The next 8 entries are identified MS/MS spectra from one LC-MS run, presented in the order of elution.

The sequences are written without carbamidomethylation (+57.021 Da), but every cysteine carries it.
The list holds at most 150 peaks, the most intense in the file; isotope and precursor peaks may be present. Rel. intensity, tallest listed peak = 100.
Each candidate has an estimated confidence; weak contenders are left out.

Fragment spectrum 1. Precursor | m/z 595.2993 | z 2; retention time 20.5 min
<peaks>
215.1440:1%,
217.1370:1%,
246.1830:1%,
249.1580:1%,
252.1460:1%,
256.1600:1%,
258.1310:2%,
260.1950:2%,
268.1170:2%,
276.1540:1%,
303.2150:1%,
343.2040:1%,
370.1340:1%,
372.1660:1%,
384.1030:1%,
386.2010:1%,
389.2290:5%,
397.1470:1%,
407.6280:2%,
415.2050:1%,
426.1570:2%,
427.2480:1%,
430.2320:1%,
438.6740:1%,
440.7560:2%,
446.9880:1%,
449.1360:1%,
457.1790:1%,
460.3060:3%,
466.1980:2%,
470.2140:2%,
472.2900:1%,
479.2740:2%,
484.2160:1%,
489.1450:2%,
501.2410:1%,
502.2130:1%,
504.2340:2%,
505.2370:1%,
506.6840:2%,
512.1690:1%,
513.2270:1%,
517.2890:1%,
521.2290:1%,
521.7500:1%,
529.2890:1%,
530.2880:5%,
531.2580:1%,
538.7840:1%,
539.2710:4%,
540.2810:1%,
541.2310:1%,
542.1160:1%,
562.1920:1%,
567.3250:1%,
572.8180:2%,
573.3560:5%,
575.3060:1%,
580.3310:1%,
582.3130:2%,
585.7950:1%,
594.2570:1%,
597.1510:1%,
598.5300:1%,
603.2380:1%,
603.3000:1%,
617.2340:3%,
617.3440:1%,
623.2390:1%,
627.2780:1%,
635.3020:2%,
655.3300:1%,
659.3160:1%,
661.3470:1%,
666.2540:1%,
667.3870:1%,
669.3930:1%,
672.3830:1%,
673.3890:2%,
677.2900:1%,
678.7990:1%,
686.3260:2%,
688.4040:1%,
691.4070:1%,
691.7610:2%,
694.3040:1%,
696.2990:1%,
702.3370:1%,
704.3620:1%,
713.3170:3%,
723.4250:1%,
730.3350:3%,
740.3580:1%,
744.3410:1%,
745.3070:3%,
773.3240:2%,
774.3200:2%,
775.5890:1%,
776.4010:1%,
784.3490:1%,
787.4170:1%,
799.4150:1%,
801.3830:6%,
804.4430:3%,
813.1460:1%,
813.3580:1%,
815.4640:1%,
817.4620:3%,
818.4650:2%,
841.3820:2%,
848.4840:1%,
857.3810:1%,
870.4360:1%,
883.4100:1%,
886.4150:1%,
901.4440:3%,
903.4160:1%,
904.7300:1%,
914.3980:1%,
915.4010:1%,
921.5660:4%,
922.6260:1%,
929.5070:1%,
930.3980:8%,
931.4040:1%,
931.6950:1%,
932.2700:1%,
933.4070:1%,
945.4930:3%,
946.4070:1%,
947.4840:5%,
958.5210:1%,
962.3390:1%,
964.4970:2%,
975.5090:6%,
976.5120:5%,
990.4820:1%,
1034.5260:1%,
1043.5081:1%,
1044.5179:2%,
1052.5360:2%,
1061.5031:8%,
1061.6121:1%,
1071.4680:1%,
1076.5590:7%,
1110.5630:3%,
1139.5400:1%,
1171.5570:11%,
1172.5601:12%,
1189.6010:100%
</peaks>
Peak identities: 260.1950 -> y2, 389.2290 -> y3, 502.2130 -> b4, 531.2580 -> y9²⁺, 573.3560 -> y5, 617.2340 -> b5, 730.3350 -> b6, 799.4150 -> y7-H2O, 930.3980 -> b8, 931.4040 -> b8+i, 1043.5081 -> b9, 1061.5031 -> y9
Likeliest peptide: KDEEDLAELK
Confidence: 90%
Precursor error: -2.8 ppm
Probably co-isolated: LTGNNTELTVK (2+), giving 386.2010 -> b4, 460.3060 -> y4, 804.4430 -> y7, 975.5090 -> y9

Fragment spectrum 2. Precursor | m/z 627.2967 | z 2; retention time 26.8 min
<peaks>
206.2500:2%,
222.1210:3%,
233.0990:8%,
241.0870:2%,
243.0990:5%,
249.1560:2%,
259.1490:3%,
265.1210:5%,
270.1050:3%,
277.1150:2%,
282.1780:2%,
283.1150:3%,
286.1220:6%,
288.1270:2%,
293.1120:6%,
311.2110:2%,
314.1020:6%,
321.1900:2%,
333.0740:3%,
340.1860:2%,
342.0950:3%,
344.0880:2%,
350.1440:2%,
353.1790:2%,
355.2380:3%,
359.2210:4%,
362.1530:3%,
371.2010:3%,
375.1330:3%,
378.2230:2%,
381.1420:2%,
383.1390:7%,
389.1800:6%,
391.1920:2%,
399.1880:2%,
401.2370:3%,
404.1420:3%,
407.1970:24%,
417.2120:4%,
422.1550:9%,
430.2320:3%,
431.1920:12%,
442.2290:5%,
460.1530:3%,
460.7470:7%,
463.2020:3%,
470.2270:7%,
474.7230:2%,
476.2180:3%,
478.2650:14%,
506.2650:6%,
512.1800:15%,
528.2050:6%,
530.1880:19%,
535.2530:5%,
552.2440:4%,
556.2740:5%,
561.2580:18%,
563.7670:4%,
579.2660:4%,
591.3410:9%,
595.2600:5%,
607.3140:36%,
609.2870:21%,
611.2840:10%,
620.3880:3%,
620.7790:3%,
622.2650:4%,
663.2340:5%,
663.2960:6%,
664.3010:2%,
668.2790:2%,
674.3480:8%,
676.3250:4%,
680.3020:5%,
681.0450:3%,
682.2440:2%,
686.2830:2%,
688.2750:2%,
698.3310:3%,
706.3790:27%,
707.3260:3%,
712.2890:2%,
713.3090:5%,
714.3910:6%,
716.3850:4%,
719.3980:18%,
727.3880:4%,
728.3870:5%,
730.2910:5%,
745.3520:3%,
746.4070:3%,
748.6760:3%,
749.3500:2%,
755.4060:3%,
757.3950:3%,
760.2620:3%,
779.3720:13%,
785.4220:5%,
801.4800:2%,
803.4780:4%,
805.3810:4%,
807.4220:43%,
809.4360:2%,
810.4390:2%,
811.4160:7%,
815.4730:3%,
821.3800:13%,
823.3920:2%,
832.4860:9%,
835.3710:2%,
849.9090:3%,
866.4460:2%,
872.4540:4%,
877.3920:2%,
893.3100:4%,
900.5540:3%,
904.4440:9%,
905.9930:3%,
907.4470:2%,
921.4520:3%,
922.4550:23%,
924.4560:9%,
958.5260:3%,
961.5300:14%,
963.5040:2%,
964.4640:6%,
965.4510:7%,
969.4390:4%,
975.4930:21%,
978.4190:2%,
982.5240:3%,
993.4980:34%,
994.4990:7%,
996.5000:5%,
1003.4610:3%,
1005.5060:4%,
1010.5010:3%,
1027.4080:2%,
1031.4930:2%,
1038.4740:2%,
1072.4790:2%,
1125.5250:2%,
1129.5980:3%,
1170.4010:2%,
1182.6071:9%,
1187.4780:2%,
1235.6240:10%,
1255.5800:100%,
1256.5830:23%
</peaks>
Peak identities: 233.0990 -> a2, 389.1800 -> y3-H2O, 401.2370 -> TVTV internal, 407.1970 -> y3, 506.2650 -> y4, 530.1880 -> b5-H2O, 607.3140 -> y5, 706.3790 -> y6, 807.4220 -> y7, 904.4440 -> y8-H2O, 922.4550 -> y8, 975.4930 -> y9-H2O, 978.4190 -> b9, 993.4980 -> y9, 994.4990 -> y9+i
Likeliest peptide: EMADTVTVMEK
Confidence: 99%
Precursor error: +8.7 ppm

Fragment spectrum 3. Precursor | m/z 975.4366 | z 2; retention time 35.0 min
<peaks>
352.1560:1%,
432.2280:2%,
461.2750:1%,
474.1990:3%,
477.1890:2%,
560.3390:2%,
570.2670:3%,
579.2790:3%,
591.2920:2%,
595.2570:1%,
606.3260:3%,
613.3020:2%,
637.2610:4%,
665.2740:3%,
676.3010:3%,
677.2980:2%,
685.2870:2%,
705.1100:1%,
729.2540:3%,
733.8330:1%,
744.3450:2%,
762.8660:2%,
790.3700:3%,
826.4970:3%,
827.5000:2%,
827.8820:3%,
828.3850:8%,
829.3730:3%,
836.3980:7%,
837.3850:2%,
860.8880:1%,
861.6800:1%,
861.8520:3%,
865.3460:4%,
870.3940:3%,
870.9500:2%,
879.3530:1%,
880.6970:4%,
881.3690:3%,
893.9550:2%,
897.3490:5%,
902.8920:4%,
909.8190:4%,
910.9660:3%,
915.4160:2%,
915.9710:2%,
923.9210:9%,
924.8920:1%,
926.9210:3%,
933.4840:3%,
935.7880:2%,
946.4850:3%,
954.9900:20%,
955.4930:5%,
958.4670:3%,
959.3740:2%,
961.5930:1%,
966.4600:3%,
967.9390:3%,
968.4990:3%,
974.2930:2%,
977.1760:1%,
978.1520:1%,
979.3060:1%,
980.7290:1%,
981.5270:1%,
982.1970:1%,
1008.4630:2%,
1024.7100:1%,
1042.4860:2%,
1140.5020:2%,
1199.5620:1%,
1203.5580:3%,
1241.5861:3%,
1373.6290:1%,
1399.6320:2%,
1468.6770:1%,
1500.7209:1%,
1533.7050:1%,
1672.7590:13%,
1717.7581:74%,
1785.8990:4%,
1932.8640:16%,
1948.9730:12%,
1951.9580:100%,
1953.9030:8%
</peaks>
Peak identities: 432.2280 -> y4, 665.2740 -> PSYETS internal, 676.3010 -> y6, 677.2980 -> y6+i, 879.3530 -> b8-H2O, 897.3490 -> b8, 924.8920 -> y16²⁺, 1140.5020 -> y10, 1241.5861 -> y11, 1533.7050 -> y13, 1717.7581 -> y15
Likeliest peptide: TMPSYETSYTLDEPMGK
Confidence: 95%
Precursor error: +7.8 ppm
Protein match: Glycosyl-hydrolase 97 C-terminal, oligomerisation (SAMN05444388_11730, A0A1M5VFI7)
Location: 173-189
Taxon: Flavobacterium johnsoniae
Probably co-isolated: YDPFNNNQM(ox)YSVNSIK (2+), giving 461.2750 -> y4, 560.3390 -> y5, 637.2610 -> b5, 865.3460 -> b7

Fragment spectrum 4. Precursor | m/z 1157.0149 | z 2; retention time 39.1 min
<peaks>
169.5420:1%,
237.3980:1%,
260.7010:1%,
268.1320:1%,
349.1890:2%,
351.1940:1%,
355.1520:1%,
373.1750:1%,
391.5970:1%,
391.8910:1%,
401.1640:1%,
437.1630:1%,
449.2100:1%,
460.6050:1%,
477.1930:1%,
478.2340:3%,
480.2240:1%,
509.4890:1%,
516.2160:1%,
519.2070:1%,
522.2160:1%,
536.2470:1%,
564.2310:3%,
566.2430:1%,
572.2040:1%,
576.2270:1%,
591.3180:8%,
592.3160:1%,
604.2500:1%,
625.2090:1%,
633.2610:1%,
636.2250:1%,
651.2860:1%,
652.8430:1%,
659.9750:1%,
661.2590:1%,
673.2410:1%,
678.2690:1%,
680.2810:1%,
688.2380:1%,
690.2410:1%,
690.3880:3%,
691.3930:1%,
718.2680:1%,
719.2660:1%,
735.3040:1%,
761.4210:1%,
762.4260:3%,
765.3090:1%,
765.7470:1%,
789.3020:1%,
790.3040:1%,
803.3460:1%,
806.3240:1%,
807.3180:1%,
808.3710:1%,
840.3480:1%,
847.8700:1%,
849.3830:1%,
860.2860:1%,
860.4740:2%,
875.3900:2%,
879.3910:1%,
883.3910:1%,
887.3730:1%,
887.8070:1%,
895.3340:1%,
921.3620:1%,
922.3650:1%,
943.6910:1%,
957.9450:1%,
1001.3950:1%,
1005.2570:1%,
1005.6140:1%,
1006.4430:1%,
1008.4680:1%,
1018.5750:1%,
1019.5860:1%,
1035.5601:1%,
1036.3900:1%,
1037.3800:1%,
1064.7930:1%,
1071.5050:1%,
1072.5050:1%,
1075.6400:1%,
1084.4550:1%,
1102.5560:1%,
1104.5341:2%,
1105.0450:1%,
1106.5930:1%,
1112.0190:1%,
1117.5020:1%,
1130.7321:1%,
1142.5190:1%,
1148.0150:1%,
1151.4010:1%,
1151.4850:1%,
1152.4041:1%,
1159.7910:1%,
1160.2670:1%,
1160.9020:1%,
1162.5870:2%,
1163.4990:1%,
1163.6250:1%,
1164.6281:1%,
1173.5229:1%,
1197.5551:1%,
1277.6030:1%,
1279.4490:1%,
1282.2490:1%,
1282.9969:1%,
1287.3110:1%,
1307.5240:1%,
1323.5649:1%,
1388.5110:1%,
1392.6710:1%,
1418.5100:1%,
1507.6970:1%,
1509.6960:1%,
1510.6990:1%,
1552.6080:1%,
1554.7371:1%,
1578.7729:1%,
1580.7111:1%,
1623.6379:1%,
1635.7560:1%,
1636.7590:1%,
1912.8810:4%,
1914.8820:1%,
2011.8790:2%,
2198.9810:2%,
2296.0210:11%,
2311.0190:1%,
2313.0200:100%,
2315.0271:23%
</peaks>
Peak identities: 349.1890 -> y3, 373.1750 -> a4, 401.1640 -> b4, 478.2340 -> y4, 564.2310 -> b5, 591.3180 -> y5, 592.3160 -> y5+i, 661.2590 -> b6-NH3, 678.2690 -> b6, 690.3880 -> y6, 691.3930 -> y6+i, 718.2680 -> b7-NH3, 735.3040 -> b7, 761.4210 -> y7, 789.3020 -> b8-NH3, 806.3240 -> b8, 875.3900 -> y18²⁺, 921.3620 -> b9, 922.3650 -> b9+i, 1018.5750 -> y10, 1036.3900 -> b10, 1148.0150 -> prec-H2O²⁺, 1151.4010 -> b11, 1152.4041 -> b11+i, 1392.6710 -> y14, 1507.6970 -> y15, 1552.6080 -> b16, 1623.6379 -> b17, 1635.7560 -> y17, 1636.7590 -> y17+i, 1912.8810 -> y19, 2313.0200 -> prec
Likeliest peptide: DGEVYNGADDDGSGTVAVIEMAK
Confidence: 99%
Precursor error: +1.6 ppm
Protein match: Peptidase family M28 (SAMN05444388_102191, A0A1M5IP66)
Location: 140-162
Taxon: Flavobacterium johnsoniae

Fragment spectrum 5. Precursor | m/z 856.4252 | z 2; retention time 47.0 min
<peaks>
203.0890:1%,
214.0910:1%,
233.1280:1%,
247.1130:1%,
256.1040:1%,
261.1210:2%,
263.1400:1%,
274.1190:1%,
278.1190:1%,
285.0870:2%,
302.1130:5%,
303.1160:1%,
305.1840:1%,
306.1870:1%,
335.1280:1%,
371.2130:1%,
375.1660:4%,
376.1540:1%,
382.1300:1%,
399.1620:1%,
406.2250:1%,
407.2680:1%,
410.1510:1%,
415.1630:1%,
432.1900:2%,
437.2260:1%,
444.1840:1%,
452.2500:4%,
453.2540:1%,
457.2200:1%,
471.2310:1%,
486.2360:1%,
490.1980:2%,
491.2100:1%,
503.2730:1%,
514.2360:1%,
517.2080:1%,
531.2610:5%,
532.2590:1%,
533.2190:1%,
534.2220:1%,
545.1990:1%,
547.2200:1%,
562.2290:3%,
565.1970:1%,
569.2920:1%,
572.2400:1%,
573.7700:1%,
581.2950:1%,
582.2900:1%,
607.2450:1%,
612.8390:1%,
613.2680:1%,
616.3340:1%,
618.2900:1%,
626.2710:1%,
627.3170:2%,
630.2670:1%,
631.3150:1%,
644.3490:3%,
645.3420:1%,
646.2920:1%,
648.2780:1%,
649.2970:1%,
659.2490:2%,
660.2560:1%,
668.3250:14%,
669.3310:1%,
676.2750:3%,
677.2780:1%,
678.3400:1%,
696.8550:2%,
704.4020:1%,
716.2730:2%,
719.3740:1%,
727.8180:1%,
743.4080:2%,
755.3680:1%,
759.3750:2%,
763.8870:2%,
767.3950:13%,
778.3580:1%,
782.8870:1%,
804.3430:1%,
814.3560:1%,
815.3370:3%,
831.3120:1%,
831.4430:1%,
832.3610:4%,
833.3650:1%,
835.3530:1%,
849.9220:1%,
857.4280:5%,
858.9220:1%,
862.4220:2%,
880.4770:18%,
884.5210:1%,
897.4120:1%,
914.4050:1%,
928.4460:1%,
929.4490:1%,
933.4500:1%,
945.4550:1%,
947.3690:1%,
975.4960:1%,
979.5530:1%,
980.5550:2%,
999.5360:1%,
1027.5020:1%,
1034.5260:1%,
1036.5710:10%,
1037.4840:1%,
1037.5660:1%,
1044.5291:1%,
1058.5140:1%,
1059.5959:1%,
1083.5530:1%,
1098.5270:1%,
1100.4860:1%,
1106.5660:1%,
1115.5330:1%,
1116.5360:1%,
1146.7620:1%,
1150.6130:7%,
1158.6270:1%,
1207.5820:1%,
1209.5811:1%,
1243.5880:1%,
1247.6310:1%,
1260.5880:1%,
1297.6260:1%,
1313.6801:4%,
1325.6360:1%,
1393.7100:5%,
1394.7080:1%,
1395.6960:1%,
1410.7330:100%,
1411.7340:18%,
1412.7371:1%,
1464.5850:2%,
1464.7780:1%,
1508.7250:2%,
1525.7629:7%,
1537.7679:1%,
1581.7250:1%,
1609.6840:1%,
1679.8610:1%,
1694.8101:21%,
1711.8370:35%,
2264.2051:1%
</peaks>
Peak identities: 274.1190 -> a2, 302.1130 -> b2, 303.1160 -> b2+i, 305.1840 -> y3, 306.1870 -> y3+i, 375.1660 -> PYN internal, 376.1540 -> DPY internal, 399.1620 -> b3, 432.1900 -> PYNG internal, 452.2500 -> y4, 453.2540 -> y4+i, 490.1980 -> DPYN internal, 531.2610 -> PYNGV internal, 562.2290 -> b4, 581.2950 -> y5, 648.2780 -> a5, 659.2490 -> b5-NH3, 660.2560 -> b5-NH3+i, 668.3250 -> y6, 669.3310 -> y6+i, 676.2750 -> b5, 677.2780 -> b5+i, 696.8550 -> y13-H2O²⁺, 716.2730 -> b6-NH3, 767.3950 -> y7, 814.3560 -> b7-H2O, 815.3370 -> b7-NH3, 832.3610 -> b7, 833.3650 -> b7+i, 880.4770 -> y8, 945.4550 -> b8, 979.5530 -> y9, 1027.5020 -> b9-NH3, 1036.5710 -> y10, 1037.5660 -> y10+i, 1044.5291 -> b9, 1150.6130 -> y11, 1260.5880 -> b11, 1313.6801 -> y12, 1393.7100 -> y13-NH3, 1394.7080 -> y13-NH3+i, 1410.7330 -> y13, 1411.7340 -> y13+i, 1412.7371 -> y13+2i, 1508.7250 -> b13, 1525.7629 -> y14, 1711.8370 -> prec
Likeliest peptide: WDPYNGVIVSEFTGK
Confidence: 99%
Precursor error: +6.1 ppm
Protein match: DNA-directed RNA polymerase subunit beta' (rpoC, A5FIJ4)
Location: 1040-1054
Taxon: Flavobacterium johnsoniae

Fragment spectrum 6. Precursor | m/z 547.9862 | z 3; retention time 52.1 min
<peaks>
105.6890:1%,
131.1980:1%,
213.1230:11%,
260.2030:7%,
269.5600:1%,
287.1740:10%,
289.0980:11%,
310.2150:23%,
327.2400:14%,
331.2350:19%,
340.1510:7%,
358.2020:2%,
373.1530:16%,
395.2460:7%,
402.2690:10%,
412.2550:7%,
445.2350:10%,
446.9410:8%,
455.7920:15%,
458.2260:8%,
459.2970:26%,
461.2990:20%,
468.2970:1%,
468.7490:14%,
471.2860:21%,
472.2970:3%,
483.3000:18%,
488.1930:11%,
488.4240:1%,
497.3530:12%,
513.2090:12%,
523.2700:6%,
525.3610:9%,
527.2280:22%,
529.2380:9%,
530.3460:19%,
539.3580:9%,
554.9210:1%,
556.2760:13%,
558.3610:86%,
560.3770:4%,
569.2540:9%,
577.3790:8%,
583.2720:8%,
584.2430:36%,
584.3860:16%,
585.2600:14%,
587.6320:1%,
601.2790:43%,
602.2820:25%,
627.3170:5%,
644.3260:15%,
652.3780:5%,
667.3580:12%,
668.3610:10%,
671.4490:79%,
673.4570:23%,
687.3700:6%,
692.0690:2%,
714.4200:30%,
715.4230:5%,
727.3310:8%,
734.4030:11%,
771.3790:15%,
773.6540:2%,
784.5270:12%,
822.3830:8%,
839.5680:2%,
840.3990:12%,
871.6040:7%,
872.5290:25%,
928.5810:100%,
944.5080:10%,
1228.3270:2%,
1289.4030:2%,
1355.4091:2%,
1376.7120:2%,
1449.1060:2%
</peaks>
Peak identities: 289.0980 -> CAG internal, 331.2350 -> y3, 402.2690 -> y4, 455.7920 -> y10-H2O²⁺, 459.2970 -> y5, 527.2280 -> b5-NH3, 558.3610 -> y6, 583.2720 -> b6-H2O, 584.2430 -> b6-NH3, 601.2790 -> b6, 602.2820 -> b6+i, 671.4490 -> y7, 771.3790 -> b8, 784.5270 -> y8, 840.3990 -> b9-H2O, 928.5810 -> y10
Likeliest peptide: QLACAGIGSLLVGAALK
Confidence: 99%
Precursor error: +5.1 ppm
Protein match: PrgI family protein (SAMN05444388_11241, A0A1M5TU18)
Location: 28-44
Taxon: Flavobacterium johnsoniae

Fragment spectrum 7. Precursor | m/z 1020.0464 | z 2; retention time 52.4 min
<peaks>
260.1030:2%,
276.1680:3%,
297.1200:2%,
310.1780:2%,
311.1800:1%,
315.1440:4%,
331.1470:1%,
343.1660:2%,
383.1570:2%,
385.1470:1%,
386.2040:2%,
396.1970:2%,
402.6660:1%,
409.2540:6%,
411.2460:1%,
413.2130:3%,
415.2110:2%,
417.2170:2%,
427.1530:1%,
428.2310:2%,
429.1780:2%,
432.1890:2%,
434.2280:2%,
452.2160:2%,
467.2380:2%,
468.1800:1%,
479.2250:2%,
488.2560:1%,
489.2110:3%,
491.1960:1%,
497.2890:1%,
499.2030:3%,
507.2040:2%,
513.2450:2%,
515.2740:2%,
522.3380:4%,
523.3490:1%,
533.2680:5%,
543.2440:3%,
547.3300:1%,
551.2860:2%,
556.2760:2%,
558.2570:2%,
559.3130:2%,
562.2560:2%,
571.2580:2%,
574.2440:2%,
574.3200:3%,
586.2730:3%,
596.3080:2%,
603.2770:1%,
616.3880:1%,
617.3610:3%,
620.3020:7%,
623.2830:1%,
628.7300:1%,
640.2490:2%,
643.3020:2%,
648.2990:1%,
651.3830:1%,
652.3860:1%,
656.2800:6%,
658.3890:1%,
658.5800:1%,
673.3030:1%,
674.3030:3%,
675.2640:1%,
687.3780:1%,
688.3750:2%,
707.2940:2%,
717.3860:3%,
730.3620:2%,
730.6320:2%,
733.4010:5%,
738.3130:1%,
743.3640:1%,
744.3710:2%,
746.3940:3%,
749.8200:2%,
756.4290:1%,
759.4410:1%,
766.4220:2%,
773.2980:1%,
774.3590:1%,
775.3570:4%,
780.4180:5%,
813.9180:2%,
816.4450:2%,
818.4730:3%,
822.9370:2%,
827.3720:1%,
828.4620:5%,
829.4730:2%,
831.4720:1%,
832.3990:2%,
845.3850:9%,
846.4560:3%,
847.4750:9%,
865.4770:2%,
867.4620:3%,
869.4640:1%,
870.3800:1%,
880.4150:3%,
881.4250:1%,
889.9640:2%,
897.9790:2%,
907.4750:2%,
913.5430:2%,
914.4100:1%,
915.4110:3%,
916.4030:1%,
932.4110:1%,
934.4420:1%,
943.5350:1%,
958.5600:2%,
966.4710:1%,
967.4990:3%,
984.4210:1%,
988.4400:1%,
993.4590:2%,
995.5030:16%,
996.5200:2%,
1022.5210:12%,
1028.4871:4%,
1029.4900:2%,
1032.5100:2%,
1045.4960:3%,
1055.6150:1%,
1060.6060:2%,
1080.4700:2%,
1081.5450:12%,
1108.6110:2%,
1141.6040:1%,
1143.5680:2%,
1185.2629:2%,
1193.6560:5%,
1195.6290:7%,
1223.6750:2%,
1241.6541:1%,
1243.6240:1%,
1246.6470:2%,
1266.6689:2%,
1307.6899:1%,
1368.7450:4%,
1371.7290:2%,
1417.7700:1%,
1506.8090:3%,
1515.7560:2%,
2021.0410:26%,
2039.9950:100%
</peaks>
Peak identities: 310.1780 -> y2, 311.1800 -> y2+i, 522.3380 -> y4, 533.2680 -> b5, 603.2770 -> b6-NH3, 620.3020 -> b6, 733.4010 -> b7, 780.4180 -> y14-H2O²⁺, 818.4730 -> a8, 828.4620 -> b8-H2O, 846.4560 -> b8, 897.9790 -> y16-NH3²⁺, 966.4710 -> y8, 1506.8090 -> y13
Likeliest peptide: INSFASLLLNSNNEIVYK
Confidence: 90%
Precursor error: +2.3 ppm
Protein match: Uncharacterized protein (Fjoh_0144, A5FNP3)
Location: 55-72
Taxon: Flavobacterium johnsoniae
Probably co-isolated: VGDAAQMTASLGASYEVLTR (2+), giving 276.1680 -> y2, 617.3610 -> y5, 845.3850 -> b9, 932.4110 -> b10, 1045.4960 -> b11, 1195.6290 -> y11, 1266.6689 -> y12

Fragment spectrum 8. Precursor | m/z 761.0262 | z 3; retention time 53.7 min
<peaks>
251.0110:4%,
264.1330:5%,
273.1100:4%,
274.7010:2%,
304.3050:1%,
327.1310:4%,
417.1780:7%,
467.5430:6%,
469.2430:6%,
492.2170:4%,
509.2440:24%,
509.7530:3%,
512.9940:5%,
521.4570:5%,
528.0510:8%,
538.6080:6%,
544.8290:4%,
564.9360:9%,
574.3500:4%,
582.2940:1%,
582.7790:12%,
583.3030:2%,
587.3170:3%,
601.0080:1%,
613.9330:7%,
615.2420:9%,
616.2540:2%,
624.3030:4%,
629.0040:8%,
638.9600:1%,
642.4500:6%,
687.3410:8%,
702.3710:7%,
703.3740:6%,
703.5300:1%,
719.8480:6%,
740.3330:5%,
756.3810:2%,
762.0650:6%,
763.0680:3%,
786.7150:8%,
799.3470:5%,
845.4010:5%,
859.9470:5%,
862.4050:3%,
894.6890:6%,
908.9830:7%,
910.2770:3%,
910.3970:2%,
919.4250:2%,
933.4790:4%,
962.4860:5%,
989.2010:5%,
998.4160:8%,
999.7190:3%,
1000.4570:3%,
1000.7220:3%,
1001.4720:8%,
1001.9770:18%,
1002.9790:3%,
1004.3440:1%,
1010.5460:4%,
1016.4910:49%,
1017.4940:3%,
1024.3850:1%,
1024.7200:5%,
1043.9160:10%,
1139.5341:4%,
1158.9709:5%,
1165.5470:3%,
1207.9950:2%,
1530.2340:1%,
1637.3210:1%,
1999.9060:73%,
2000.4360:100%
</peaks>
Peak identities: 417.1780 -> b4, 615.2420 -> b6-H2O, 687.3410 -> y12²⁺, 702.3710 -> y6, 703.3740 -> y6+i, 862.4050 -> y7, 919.4250 -> y8, 1016.4910 -> y9, 1017.4940 -> y9+i
Likeliest peptide: (pyro)-QGFTSEQFPIFPGCENLQAK
Confidence: 90%
Precursor error: +2.0 ppm
Protein match: Protein involved in gliding motility RemB (SAMN05444388_101257, A0A1M5G520)
Location: 24-43
Taxon: Flavobacterium johnsoniae

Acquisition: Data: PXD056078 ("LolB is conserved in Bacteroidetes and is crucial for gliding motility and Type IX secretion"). The sample was sourced from Flavobacterium johnsoniae. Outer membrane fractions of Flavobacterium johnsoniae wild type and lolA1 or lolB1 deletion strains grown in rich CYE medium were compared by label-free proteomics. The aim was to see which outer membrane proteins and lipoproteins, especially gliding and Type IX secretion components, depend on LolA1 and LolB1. The protease used was trypsin. Source instrument: timsTOF Pro.